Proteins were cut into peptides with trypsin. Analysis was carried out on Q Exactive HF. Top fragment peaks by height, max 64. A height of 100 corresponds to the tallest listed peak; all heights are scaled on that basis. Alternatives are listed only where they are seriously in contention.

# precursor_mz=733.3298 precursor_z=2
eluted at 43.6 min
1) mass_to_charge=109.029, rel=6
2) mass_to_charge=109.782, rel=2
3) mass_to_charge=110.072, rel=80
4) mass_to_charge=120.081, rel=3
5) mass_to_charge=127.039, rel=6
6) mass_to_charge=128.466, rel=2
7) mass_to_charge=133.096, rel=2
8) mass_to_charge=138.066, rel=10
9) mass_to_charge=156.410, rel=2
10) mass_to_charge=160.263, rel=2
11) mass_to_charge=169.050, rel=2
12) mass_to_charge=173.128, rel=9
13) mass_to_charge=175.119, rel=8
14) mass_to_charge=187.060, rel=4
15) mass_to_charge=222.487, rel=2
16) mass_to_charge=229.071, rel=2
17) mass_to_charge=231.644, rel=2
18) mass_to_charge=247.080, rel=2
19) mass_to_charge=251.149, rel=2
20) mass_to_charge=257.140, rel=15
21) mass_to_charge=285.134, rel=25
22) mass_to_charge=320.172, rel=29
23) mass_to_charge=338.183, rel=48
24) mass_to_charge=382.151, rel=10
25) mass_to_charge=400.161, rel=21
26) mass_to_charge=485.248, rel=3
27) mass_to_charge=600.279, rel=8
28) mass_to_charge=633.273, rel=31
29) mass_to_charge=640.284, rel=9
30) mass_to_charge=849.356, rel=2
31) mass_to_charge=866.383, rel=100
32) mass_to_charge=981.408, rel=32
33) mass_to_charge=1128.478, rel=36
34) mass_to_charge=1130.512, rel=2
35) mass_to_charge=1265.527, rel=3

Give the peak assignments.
{"175.119": "y1", "640.284": "y5", "866.383": "y7", "981.408": "y8", "1128.478": "y9", "1265.527": "y10", "633.273": "y10^2", "338.183": "b3", "485.248": "b4", "600.279": "b5", "849.356": "y7-NH3", "320.172": "b3-H2O", "173.128": "a2", "251.149": "LH internal", "257.140": "HF-CO internal", "285.134": "HF internal", "400.161": "HFD internal", "110.072": "immonium H", "120.081": "immonium F"}

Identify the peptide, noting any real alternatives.
- SLHFDPEAC(cam)SFR [confident, 99%]